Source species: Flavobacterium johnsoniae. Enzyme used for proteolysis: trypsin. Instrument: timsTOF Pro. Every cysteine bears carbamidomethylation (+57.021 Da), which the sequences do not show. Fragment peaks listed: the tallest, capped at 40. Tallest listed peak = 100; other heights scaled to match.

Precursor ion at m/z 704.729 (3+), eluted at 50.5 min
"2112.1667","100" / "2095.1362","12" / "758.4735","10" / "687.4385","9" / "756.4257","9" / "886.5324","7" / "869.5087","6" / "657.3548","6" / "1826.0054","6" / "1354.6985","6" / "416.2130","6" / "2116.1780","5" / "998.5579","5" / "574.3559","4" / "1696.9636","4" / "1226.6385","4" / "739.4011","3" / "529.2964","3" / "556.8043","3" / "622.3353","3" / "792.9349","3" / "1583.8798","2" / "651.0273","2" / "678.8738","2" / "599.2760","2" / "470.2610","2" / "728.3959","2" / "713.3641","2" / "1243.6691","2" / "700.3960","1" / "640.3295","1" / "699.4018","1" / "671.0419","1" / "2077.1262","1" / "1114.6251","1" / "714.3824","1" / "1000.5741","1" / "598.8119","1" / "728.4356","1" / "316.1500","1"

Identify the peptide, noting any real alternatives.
{"TGKEIQVIENNQALADKLK": 0.99}

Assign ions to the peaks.
574.3559  y5
687.4385  y6
758.4735  y7
886.5324  y8
1000.5741  y9
1114.6251  y10
1243.6691  y11
622.3353  y11^2
678.8738  y12^2
1583.8798  y14
1696.9636  y15
1826.0054  y16
671.0419  y18^3
416.2130  b4
529.2964  b5
657.3548  b6
756.4257  b7
869.5087  b8
998.5579  b9
556.8043  b10^2
1226.6385  b11
1354.6985  b12
713.3641  b13^2
640.3295  b6-NH3
739.4011  b7-NH3
2112.1667  parent
470.2610  int. EIQV